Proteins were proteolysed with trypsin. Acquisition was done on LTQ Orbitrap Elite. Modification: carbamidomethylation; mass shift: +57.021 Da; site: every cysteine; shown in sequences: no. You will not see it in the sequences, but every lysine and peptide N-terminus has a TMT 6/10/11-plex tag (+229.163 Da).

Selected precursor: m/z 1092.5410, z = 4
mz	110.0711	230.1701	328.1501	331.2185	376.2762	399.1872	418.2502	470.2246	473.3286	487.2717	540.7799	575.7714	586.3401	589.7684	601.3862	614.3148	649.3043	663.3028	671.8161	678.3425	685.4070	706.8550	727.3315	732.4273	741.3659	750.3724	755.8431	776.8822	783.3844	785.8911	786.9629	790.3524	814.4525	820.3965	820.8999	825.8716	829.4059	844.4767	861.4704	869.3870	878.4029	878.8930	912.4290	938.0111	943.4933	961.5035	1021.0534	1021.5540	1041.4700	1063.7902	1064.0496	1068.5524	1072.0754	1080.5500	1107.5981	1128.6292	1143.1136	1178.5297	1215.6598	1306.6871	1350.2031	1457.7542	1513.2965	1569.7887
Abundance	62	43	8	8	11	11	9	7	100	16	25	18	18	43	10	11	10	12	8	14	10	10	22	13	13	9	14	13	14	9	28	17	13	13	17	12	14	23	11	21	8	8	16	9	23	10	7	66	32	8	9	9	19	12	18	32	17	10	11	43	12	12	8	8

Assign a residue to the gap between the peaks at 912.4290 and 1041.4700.
gap=129.0410; residue=glutamate (E); residue mass=129.0426

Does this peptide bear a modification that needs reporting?
Yes. Mods: phosphorylation on S3.

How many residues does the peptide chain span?
It contains 35 residues.

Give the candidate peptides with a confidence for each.
TSS(ph)VVEEHFQGSASPTEAATPAADDKSPGLEMQPK (0.95)

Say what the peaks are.
110.07 Imm-H, 230.17 cleaved tag, 328.15 internal-PTE, 331.22 b1, 376.28 y1, 399.19 internal-PTEA, 418.25 b2, 470.22 internal-PTEAA, 473.33 y2, 487.27 b3-H3PO4, 540.78 b8-H3PO4(2+), 586.34 b4-H3PO4, 589.77 b8(2+), 601.39 y3, 614.31 b9-H3PO4(2+), 663.30 b9(2+), 678.34 b10-H3PO4(2+), 685.41 b5-H3PO4, 706.86 b11-H3PO4(2+), 727.33 b10(2+), 732.43 y4, 750.37 b12-H3PO4(2+), 755.84 b11(2+), 783.38 b5, 785.89 b13-H3PO4(2+), 786.96 y10(2+), 790.35 b12-H2O(2+), 814.45 b6-H3PO4, 825.87 b13-H2O(2+), 829.41 b14-H3PO4(2+), 844.48 y11(2+), 861.47 y5, 869.39 b14-H2O(2+), 912.43 b6, 943.49 b7-H3PO4, 1021.55 y15(2+), 1041.47 b7, 1072.08 y16(2+), 1080.55 b8-H3PO4, 1107.60 y17(2+), 1128.63 y8, 1143.11 y18(2+), 1178.53 b8, 1215.66 y9, 1306.69 y21(2+), 1350.20 y22(2+), 1457.75 y25(2+)

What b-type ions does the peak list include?
b1, b2, b5, b6, b7, b8, b9, b10 and b11.

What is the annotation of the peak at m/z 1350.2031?
The peak at m/z 1350.2031 is the ion y22(2+), which here means the last 22 residues (SPTEAATPAADDKSPGLEMQPK), charge 2+.